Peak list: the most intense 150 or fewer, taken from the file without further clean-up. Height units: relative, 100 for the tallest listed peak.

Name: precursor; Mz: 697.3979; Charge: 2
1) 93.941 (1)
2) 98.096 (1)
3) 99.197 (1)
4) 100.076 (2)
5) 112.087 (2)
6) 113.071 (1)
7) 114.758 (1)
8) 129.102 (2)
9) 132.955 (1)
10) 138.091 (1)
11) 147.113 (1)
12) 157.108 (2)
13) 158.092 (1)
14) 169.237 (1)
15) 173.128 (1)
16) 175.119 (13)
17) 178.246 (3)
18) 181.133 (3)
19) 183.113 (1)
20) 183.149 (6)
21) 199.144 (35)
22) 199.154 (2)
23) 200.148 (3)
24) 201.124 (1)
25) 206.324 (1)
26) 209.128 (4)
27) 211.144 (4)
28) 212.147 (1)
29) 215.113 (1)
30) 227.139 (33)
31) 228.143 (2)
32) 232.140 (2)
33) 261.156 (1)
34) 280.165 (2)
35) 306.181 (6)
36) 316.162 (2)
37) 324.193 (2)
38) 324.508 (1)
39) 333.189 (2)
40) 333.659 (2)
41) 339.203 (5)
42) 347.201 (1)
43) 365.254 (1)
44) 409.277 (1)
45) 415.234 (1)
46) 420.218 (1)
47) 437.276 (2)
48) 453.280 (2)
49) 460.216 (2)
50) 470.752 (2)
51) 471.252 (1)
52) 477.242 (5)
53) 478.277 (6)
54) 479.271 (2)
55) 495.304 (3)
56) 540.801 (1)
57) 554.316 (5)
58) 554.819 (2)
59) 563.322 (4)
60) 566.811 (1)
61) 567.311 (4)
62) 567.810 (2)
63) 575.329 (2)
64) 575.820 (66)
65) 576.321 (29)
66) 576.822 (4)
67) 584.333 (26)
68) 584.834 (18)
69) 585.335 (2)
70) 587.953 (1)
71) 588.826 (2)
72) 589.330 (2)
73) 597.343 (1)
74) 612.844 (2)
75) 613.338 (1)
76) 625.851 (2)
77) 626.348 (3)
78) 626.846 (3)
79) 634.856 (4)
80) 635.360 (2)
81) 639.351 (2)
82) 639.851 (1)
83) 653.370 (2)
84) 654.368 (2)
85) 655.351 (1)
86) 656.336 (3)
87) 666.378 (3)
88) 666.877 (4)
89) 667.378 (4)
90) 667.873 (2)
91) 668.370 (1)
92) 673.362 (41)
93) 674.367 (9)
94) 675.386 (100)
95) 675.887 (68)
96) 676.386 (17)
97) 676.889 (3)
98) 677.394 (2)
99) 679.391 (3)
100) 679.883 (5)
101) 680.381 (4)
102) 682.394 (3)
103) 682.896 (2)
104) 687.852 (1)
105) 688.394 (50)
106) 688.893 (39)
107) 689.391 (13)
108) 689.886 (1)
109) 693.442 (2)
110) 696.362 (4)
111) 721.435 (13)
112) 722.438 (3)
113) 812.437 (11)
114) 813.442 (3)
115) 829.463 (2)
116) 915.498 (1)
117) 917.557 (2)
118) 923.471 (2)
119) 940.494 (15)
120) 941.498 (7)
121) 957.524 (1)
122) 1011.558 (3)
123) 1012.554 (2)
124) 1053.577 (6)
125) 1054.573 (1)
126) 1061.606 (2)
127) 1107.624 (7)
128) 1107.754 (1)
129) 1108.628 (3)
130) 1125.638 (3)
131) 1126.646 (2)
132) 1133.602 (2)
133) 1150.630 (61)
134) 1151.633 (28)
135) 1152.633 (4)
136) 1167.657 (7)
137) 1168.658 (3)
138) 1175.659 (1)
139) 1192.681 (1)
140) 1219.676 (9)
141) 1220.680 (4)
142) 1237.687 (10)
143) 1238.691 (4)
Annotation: 98.096 is a1, 112.087 is imm. R-NH3, 157.108 is y1-H2O, 158.092 is y1-NH3, 175.119 is y1, 183.149 is internal PI-CO, 199.144 is a2, 200.148 is a2 isotope, 209.128 is b2-H2O, 211.144 is internal PI, 212.147 is internal PI isotope, 215.113 is y2-NH3, 227.139 is b2, 228.143 is b2 isotope, 232.140 is y2, 306.181 is b3-H2O, 316.162 is y3-NH3, 324.193 is b3, 333.189 is y3, 339.203 is internal PIQ, 415.234 is y8^2+, 420.218 is y4, 437.276 is b4, 460.216 is y5-NH3, 470.752 is y9-NH3^2+, 471.252 is y9-NH3^2+ isotope, 477.242 is y5, 495.304 is internal PIQR, 575.329 is y11-H2O^2+, 575.820 is y11-NH3^2+, 576.321 is y11-NH3^2+ isotope, 576.822 is y11-NH3^2+ 2nd isotope, 584.333 is y11^2+, 584.834 is y11^2+ isotope, 585.335 is y11^2+ 2nd isotope, 625.851 is y12-H2O^2+, 626.348 is y12-NH3^2+, 626.846 is y12-NH3^2+ isotope, 634.856 is y12^2+, 635.360 is y12^2+ isotope, 655.351 is y7-H2O, 656.336 is y7-NH3, 673.362 is y7, 674.367 is y7 isotope, 688.394 is p-H2O^2+, 688.893 is p-H2O^2+ isotope, 689.391 is p-H2O^2+ 2nd isotope, 689.886 is p-H2O^2+ 3rd isotope, 693.442 is a6, 721.435 is b6, 722.438 is b6 isotope, 812.437 is y8-NH3, 813.442 is y8-NH3 isotope, 829.463 is y8, 917.557 is b8, 940.494 is y9-NH3, 941.498 is y9-NH3 isotope, 957.524 is y9, 1053.577 is y10-NH3, 1054.573 is y10-NH3 isotope, 1061.606 is b10, 1150.630 is y11-NH3, 1151.633 is y11-NH3 isotope, 1152.633 is y11-NH3 2nd isotope, 1167.657 is y11, 1168.658 is y11 isotope, 1219.676 is b12, 1220.680 is b12 isotope
Leading candidate: [Delta:H(2)C(2)]-VTPIQRPVGSTGR
Conf.: high
Not ruled out: n/a
PTMs: an acetaldehyde adduct on the N-terminus; Calculated monoisotopic mass: 1392.7837 Da; Precursor mass error: -1.8 ppm; Cleavages seen: 11 of 12; Neutral mass: 1392.781 Da

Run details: Organism of origin: Prevotella intermedia ATCC 25611 = DSM 20706. Protease used: trypsin. The experiment used Orbitrap Fusion Lumos as its mass spectrometer.